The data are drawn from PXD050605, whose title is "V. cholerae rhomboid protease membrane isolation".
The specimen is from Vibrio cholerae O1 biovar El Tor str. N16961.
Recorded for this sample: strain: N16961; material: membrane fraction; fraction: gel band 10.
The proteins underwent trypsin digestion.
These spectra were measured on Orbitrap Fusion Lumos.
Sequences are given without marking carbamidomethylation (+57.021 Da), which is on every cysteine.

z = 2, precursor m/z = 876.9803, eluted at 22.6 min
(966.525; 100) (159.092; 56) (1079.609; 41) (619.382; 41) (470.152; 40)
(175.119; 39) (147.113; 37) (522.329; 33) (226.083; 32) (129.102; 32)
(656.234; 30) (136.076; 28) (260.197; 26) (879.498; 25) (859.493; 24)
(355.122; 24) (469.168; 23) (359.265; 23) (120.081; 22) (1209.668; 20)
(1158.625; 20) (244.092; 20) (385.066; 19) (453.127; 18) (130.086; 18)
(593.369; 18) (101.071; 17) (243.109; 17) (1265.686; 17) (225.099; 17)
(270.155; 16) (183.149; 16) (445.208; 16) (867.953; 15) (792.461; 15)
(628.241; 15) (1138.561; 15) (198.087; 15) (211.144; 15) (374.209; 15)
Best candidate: TSTFALNNATLPYIVK
Match probability: 90%
Not ruled out: none close
Modified residues: none
Elemental formula: C81H129N19O24
Calculated monoisotopic mass: 1751.9458 Da
Precursor mass error: +0.1 ppm
Explained intensity: 22%
Bonds covered: 4 of 15
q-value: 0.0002
Organism: Vibrio cholerae
Fragment matches: 120.081 immonium F, 129.102 y1-H2O, 130.086 y1-NH3, 136.076 immonium Y, 147.113 y1, 359.265 y3, 522.329 y4, 619.382 y5